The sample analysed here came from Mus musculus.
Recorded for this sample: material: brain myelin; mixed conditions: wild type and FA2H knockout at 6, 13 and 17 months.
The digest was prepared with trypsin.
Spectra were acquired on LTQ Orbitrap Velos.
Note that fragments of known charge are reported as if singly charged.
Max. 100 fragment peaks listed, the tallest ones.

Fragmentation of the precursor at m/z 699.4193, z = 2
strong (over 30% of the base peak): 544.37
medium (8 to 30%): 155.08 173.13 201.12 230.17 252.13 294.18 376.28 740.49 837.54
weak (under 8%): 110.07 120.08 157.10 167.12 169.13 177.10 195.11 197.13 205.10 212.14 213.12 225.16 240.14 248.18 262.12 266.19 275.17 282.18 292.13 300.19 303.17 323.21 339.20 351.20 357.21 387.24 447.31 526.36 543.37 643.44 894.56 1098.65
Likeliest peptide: SLVGFGPPVPAK[TMT6plex]
Est. probability: 0.99
Modified residues: a TMT 6/10/11-plex tag on K12
Formula: C64[13C]4H109N14[15N]O16
Mass error: -2.9 ppm
Intensity explained: 91%
Protein's organism: Mus musculus
Interpreted peaks:
544.37 y3
837.54 y6
173.13 a2
740.49 y5
201.12 b2
376.28 y1
252.13 GPP internal
155.08 GP internal
230.17 whole tag
294.18 PPV internal
894.56 y7
120.08 immonium F
643.44 y4
169.13 PV-CO internal
447.31 y2
197.13 PV internal
195.11 PP internal
357.21 b4
205.10 GF internal
300.19 b3
177.10 GF-CO internal
351.20 GPPV internal
1098.65 y9
282.18 b3-H2O
262.12 GFG internal
157.10 VG internal
167.12 PP-CO internal
339.20 b4-H2O
526.36 y3-H2O